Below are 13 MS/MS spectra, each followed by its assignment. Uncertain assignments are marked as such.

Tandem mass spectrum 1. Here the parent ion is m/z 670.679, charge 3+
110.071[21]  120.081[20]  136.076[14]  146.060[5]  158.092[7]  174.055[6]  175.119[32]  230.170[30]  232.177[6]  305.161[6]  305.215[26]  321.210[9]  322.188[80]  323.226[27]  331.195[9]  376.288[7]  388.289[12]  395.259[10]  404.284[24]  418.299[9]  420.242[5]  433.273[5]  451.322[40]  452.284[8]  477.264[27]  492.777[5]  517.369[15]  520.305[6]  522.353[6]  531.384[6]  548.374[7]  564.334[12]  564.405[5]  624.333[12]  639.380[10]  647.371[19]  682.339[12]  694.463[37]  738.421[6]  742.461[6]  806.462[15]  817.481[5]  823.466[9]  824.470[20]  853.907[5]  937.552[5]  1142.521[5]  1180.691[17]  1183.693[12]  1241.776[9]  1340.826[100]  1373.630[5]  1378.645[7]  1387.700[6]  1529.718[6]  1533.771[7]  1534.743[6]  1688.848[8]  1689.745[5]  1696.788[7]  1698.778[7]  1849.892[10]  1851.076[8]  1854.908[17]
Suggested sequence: [TMTpro]-GDFPW[Trp->Kynurenin]DDK[TMTpro]DFR
How sure: fairly confident
Formula: C79[13C]14H134N18[15N]4O27
Observed mass: 2009.015 Da
Matched peaks:
immonium F	120.081
y1-NH3	158.092
y1	175.119
y2-NH3	305.161
intact tag	305.215
y2	322.188
b2	477.264
y5^2+	492.777
b3	624.333
y9	1533.771
b9	1688.848

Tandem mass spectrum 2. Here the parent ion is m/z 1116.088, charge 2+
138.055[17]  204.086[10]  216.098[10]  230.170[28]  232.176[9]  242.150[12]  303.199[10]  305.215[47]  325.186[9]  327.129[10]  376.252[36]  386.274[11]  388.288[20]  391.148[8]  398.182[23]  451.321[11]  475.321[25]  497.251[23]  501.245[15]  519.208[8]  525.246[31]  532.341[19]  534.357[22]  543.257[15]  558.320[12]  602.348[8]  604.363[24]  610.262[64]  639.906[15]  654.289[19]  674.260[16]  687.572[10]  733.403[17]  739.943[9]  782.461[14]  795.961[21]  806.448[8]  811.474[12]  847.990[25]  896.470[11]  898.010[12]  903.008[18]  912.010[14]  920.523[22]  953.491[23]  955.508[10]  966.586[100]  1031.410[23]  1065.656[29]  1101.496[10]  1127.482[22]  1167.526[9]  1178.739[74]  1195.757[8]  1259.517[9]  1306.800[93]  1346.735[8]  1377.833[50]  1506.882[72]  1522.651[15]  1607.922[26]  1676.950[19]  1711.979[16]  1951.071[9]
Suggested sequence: [+304.2071]-NK[+304.2071]DVLQAETSQQLC[+45.9877]
How sure: fairly confident
Observed mass: 2230.161 Da
Matched peaks:
intact tag	305.215
y3-H2O	391.148
y4-H2O	519.208
b9-NH3^2+	795.961
b10^2+	847.990
b11-H2O^2+	903.008
b11^2+	912.010
b3	966.586
b4	1065.656
b5	1178.739
b6	1306.800
b7	1377.833
b8	1506.882
b9	1607.922
b10-H2O	1676.950
b12	1951.071

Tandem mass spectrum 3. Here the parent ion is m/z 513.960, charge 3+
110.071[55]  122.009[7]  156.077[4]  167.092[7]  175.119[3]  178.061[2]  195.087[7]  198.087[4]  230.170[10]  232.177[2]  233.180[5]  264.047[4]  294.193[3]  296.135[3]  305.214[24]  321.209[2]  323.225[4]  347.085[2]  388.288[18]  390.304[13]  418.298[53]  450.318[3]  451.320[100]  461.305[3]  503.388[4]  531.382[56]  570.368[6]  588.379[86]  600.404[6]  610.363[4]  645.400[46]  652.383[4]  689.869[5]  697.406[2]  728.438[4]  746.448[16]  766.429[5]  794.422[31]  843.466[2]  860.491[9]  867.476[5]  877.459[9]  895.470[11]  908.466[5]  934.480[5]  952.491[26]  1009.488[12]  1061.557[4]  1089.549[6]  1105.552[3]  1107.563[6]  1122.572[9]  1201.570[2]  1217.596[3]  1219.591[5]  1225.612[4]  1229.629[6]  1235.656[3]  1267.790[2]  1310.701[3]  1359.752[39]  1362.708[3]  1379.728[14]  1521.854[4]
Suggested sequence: [+304.2071]-LLC[+45.9877]NTGHK[+304.2071]
How sure: fairly confident
Observed mass: 1538.858 Da
Matched peaks:
immonium H	110.071
int GH-CO	167.092
int GH	195.087
int C[+45.9877]N	264.047
int TGH	296.135
intact tag	305.214
a1	390.304
b1	418.298
y1	451.320
a2	503.388
b2	531.382
y2-H2O	570.368
y2	588.379
y3	645.400
a3	652.383
y4-H2O	728.438
y4	746.448
a4	766.429
b4	794.422
y5-NH3	843.466
y5	860.491
a5	867.476
b5-H2O	877.459
b5	895.470
b6-H2O	934.480
b6	952.491
y6	1009.488
a7	1061.557
b7	1089.549
y7-NH3	1105.552
y7	1122.572

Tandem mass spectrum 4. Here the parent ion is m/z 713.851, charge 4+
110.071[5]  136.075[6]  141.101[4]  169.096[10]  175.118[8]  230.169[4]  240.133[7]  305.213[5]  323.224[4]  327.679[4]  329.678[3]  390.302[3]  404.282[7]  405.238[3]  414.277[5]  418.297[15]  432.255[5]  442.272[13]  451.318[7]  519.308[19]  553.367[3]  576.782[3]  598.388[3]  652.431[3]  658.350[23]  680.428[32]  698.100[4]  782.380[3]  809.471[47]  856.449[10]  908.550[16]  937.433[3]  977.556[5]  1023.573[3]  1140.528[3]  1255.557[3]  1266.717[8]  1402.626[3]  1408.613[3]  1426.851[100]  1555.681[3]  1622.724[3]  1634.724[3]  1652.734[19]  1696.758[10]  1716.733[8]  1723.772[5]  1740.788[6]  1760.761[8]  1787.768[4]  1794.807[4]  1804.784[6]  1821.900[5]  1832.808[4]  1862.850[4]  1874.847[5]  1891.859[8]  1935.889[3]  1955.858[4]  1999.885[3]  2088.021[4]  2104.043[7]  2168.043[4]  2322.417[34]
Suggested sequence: unknown
Observed mass: 2851.375 Da

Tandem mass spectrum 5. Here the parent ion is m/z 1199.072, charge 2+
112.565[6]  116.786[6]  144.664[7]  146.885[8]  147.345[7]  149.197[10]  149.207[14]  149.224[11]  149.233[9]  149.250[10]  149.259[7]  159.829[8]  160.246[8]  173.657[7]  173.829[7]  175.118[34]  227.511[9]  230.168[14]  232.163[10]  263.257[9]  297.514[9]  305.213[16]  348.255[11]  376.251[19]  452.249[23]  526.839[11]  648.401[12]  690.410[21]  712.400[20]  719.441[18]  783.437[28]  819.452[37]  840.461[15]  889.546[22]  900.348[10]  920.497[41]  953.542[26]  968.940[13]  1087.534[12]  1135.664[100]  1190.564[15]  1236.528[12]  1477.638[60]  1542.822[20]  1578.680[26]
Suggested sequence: [+304.2071]-ASGGLETPGSC[+45.9877]GAELQGELDR
How sure: fairly confident
Observed mass: 2396.129 Da
Matched peaks:
y1	175.118
intact tag	305.213
a1	348.255
b1	376.251
b5	690.410
b6	819.452
b7	920.497
y10	1087.534
precursor-NH3^2+	1190.564
y11	1236.528
y14	1477.638
y15	1578.680

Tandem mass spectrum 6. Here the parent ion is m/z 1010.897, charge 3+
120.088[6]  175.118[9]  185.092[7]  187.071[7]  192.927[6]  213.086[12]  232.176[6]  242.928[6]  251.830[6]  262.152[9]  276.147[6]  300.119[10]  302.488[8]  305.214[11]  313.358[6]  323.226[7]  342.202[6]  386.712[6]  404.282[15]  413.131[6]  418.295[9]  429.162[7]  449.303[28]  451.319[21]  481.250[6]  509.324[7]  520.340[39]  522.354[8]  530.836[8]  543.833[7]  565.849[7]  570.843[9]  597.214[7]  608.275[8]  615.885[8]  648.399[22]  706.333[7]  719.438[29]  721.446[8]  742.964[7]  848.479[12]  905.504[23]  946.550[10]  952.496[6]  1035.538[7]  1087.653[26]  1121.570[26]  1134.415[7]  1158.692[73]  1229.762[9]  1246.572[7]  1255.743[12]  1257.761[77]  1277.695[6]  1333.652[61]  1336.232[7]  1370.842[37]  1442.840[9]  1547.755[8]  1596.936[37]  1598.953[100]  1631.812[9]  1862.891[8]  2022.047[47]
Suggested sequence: [TMTpro]-RLVGQGATAVLLDVPDSEGES[Dehydrated]QAK[TMTpro]
How sure: fairly confident
Formula: C119[13C]14H222N32[15N]4O43
Observed mass: 3029.669 Da
Matched peaks:
int PD-CO	185.092
int EG	187.071
int PD	213.086
int PDS	300.119
intact tag	305.214
int LLD	342.202
int PDSE	429.162
y1	451.319
y2	522.354
b9-H2O^2+	570.843
y4	719.438
y5	848.479
y6	905.504
b16-H2O^2+	946.550
b8	1087.653
y8	1121.570
b9	1158.692
a10	1229.762
b10	1257.761
y10	1333.652
b11	1370.842
y12	1547.755
b13	1598.953

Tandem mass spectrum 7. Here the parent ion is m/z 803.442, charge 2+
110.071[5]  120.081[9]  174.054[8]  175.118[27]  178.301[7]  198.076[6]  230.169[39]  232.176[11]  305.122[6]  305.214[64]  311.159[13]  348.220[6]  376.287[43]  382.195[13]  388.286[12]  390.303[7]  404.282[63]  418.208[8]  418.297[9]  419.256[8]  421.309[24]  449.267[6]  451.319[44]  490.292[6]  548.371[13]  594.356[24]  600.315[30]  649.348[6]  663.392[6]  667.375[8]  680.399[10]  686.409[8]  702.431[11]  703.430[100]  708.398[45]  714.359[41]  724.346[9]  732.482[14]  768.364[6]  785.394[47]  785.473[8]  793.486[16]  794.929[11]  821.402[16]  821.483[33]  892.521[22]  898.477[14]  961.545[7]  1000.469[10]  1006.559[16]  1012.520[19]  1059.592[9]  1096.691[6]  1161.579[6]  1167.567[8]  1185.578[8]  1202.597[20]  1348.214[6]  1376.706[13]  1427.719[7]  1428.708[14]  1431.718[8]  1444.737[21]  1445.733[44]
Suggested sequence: [+304.2071]-VW[+3.9949]NLANC[+45.9877]K[+304.2071]
How sure: tentative
Observed mass: 1604.869 Da
Matched peaks:
int W[+3.9949]N	305.122
intact tag	305.214
a1	376.287
b1	404.282
int W[+3.9949]NL	418.208
y1	451.319
b2	594.356
y2	600.315
a3	680.399
b3	708.398
y3	714.359
y4-NH3	768.364
y4	785.394
a4	793.486
precursor-NH3^2+	794.929
b4	821.483
b5	892.521
y5	898.477
b6	1006.559
y6	1012.520
y7-NH3	1185.578
y7	1202.597

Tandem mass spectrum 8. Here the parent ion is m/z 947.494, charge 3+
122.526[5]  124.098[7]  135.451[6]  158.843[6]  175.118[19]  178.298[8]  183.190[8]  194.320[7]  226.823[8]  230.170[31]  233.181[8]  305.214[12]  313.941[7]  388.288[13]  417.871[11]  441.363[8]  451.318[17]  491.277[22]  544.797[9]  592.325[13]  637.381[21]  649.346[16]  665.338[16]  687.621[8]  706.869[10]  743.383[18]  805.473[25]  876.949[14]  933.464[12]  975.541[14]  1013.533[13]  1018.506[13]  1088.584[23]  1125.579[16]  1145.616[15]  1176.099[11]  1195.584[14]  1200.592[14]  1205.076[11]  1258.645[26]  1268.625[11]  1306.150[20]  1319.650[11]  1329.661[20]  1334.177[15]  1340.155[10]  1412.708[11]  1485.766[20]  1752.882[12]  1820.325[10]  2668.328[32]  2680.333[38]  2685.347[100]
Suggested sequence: [TMTpro]-GETGPAGRP[Oxidation]GEVGPP[Oxidation]GP[Oxidation]P[Oxidation]GPAGEK[TMTpro]
How sure: leaning
Observed mass: 2839.460 Da
Matched peaks:
intact tag	305.214
y1	451.318
b2	491.277
y8^2+	544.797
b3	592.325
y3	637.381
b4	649.346
b11^2+	665.338
y12^2+	706.869
b13^2+	743.383
y5	805.473
b16^2+	876.949
b17^2+	933.464
y7	975.541
b8-NH3	1013.533
b19^2+	1018.506
y8	1088.584
b9-H2O	1125.579
y9	1145.616
b23^2+	1195.584
y10	1258.645
b11	1329.661
y12	1412.708
b13	1485.766
b16	1752.882

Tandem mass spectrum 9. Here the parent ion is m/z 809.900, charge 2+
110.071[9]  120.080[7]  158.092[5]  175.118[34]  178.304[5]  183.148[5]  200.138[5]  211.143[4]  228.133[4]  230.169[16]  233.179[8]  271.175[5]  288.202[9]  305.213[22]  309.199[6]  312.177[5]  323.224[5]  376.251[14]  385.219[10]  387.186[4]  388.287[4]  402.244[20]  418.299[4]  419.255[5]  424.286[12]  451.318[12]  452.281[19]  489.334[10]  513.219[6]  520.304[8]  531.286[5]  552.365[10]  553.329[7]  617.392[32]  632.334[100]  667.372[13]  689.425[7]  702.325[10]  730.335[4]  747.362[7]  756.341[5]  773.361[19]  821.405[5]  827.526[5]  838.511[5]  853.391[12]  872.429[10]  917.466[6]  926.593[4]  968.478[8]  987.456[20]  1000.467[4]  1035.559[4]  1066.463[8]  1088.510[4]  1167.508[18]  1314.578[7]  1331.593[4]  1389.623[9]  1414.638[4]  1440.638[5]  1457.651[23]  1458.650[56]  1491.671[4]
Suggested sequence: [+304.2071]-FTC[+45.9877]AVDTENIR
How sure: fairly confident
Observed mass: 1617.785 Da
Matched peaks:
immonium F	120.080
y1-NH3	158.092
y1	175.118
int NI-CO	200.138
int NI	228.133
y2-NH3	271.175
y2	288.202
intact tag	305.213
y3-NH3	385.219
int AVDT	387.186
y3	402.244
a1	424.286
b1	452.281
y4	531.286
b2	553.329
y5	632.334
b3	702.325
y6-NH3	730.335
y6	747.362
b4	773.361
b5	872.429
y8	917.466
b6	987.456
y9	1066.463
b7	1088.510
y10	1167.508
b9	1331.593

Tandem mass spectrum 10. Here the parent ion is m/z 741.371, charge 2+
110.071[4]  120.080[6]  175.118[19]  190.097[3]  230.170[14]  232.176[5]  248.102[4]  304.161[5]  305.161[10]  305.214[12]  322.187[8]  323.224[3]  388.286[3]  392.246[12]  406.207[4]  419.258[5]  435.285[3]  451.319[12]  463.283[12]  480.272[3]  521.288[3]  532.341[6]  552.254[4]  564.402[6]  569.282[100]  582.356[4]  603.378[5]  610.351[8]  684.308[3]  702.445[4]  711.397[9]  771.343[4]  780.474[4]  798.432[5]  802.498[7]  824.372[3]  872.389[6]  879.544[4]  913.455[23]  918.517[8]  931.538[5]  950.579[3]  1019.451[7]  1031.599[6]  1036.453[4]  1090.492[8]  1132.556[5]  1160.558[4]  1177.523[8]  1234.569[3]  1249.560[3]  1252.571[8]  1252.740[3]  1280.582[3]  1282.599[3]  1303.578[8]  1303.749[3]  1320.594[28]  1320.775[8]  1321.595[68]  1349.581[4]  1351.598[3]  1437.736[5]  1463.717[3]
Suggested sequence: [TMTpro]-SAFTSDGW[Trp->Kynurenin]FR
How sure: fairly confident
Formula: C61[13C]7H97N15[15N]2O20
Observed mass: 1480.727 Da
Matched peaks:
immonium F	120.080
y1	175.118
int GW[Trp->Kynurenin]	248.102
y2-NH3	305.161
intact tag	305.214
y2	322.187
b1	392.246
a2	435.285
b2	463.283
y4-NH3	552.254
y4	569.282
a3	582.356
b3	610.351
y5	684.308
b4	711.397
y6	771.343
b5	798.432
y7	872.389
b6	913.455
y8	1019.451
y9	1090.492
a8	1132.556
b8	1160.558

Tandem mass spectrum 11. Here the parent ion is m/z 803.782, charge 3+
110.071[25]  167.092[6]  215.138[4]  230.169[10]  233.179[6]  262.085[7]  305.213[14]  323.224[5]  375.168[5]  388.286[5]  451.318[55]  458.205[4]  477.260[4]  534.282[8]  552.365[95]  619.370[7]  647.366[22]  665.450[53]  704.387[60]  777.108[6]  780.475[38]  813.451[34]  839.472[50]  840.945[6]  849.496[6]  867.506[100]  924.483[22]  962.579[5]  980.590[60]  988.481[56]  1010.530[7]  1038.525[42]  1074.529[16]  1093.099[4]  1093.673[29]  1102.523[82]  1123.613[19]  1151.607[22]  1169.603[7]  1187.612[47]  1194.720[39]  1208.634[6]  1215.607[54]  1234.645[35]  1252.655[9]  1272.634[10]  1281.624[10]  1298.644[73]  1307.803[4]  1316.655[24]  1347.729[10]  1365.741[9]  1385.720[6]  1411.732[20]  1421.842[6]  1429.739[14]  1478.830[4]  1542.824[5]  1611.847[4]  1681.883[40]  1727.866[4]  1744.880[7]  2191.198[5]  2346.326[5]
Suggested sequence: [TMTpro]-N[Deamidated]GGLGHM[Oxidation]NITLLSDITK[TMTpro]
How sure: leaning
Close rivals: [TMTpro]-N[Deamidated]GGLGH[Oxidation]MNITLLSDITK[TMTpro] (doubtful)
Observed mass: 2408.324 Da
Matched peaks, assuming the first:
immonium H	110.071
int IT	215.138
int M[Oxidation]N	262.085
intact tag	305.213
int M[Oxidation]NI	375.168
y1	451.318
b2	477.260
b3	534.282
y2	552.365
a4	619.370
b4	647.366
y3	665.450
b5	704.387
y4	780.475
y5-H2O	849.496
y5	867.506
b7-CH4SO	924.483
y6-H2O	962.579
y6	980.590
b7	988.481
b8-CH4SO	1038.525
a8	1074.529
y7	1093.673
b8	1102.523
b9-CH4SO	1151.607
a9	1187.612
y8	1194.720
b9	1215.607
b10-CH4SO	1252.655
b10-H2O	1298.644
y9	1307.803
b10	1316.655
b11-CH4SO	1365.741
b11-H2O	1411.732
y10	1421.842
b11	1429.739
b12-CH4SO	1478.830
b12	1542.824
b13-H2O	1611.847
b14-NH3	1727.866
b14	1744.880

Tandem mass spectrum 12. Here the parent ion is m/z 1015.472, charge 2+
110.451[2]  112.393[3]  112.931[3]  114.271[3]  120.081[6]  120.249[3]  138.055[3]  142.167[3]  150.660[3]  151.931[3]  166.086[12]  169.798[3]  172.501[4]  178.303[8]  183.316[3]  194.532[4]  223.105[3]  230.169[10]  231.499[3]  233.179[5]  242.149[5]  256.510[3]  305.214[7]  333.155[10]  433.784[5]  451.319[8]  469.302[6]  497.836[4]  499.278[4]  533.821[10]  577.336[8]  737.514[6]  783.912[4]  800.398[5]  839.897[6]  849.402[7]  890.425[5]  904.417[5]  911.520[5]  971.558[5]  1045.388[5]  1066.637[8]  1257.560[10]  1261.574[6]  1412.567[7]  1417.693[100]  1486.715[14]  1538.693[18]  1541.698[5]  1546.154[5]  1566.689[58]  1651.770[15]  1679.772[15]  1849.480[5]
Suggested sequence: [+304.2071]-K[+304.2071]EAESC[+45.9877]DC[+45.9877]LQGF
How sure: fairly confident
Observed mass: 2028.929 Da
Matched peaks:
immonium F	120.081
y1	166.086
y2	223.105
int LQ	242.149
intact tag	305.214
y3-H2O	333.155
b1	737.514
b10^2+	904.417
b4	1066.637
b7	1417.693
a8	1538.693
b8	1566.689
a9	1651.770
b9	1679.772

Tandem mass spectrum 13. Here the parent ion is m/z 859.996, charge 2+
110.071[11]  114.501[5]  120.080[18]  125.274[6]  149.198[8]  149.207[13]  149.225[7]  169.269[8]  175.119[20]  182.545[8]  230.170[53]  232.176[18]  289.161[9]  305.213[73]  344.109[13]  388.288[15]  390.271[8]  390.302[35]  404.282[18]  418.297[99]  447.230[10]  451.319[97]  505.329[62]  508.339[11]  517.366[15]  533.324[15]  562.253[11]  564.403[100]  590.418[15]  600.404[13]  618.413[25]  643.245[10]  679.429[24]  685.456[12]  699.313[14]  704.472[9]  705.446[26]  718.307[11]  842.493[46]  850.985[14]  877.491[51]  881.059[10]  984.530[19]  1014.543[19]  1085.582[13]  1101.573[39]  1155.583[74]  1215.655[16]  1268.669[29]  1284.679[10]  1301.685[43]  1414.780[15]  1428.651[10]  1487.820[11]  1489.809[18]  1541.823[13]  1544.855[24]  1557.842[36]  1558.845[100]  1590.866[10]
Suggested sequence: [TMTpro]-LSISGDYN[Deamidated]LK[TMTpro]
How sure: confident
Formula: C65[13C]14H129N13[15N]4O24
Observed mass: 1717.977 Da
Matched peaks:
intact tag	305.213
a1	390.302
b1	418.297
y1	451.319
b2	505.329
y2	564.403
a3	590.418
b3-H2O	600.404
b3	618.413
y3	679.429
b4	705.446
y4	842.493
precursor-H2O^2+	850.985
b6	877.491
y6	1014.543
y7	1101.573
b8	1155.583
b9	1268.669
y9	1301.685

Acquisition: Taxon: Mus musculus. Proteomic atlas of aging across eight mouse tissues (aorta, brain, heart, kidney, liver, lung, gastrocnemius muscle, abdominal skin) from male mice aged 6, 15, 24 and 30 months, with 4 biological replicates per age. Whole-tissue lysates and, for five tissues, a low-soluble protein-enriched fraction were analysed with TMT16plex labelling, so each multiplexed run combines all ages. For digestion, trypsin was used. For these measurements the instrument was Orbitrap Fusion Lumos.